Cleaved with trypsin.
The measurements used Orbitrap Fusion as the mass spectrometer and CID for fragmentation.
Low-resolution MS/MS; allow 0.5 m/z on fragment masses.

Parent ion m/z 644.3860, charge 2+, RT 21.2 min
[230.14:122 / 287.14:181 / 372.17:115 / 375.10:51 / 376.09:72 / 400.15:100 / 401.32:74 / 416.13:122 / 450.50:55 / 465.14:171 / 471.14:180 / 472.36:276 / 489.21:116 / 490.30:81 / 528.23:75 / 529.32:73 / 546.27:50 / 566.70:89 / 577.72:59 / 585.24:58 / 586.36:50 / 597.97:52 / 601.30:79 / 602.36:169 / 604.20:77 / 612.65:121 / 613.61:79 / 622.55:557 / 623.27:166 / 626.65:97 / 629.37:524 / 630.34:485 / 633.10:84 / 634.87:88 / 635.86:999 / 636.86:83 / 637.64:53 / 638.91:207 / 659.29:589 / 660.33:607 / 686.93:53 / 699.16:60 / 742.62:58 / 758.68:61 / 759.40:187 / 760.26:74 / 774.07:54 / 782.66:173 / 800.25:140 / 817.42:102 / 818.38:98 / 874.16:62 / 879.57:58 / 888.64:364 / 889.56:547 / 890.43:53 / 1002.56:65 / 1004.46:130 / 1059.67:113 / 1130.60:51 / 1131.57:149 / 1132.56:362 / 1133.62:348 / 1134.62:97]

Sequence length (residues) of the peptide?
9 residues.

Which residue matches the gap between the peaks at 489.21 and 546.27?
The spacing comes out at 57.06. That corresponds to glycine (G), residue mass 57.02.

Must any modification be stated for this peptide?
Yes, report a TMT 6/10/11-plex tag on the N-terminus, oxidation on P6, oxidation on P8 and a TMT 6/10/11-plex tag on K9.

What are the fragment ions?
376.09  y1 +K[+229.1629]
489.21  y2 +P[+15.9949]
546.27  y3 +G
659.29  y4 +P[+15.9949]
817.42  y6 +GT
888.64  y7 +A
287.14  b1 +[+229.1629]-G
400.15  b2 +I
471.14  b3 +A
629.37  b5 +GT
472.36  y2-NH3
372.17  a2
601.30  a5

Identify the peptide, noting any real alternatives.
#1 [+229.1629]-GIAGTP[+15.9949]GP[+15.9949]K[+229.1629] (highly likely, 90%)

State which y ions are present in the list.
y1, y2, y3, y4, y6 and y7.

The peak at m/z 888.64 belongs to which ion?
You are looking at y7 at m/z 888.64, which corresponds to the last 7 residues (AGTPGPK), charge 1+.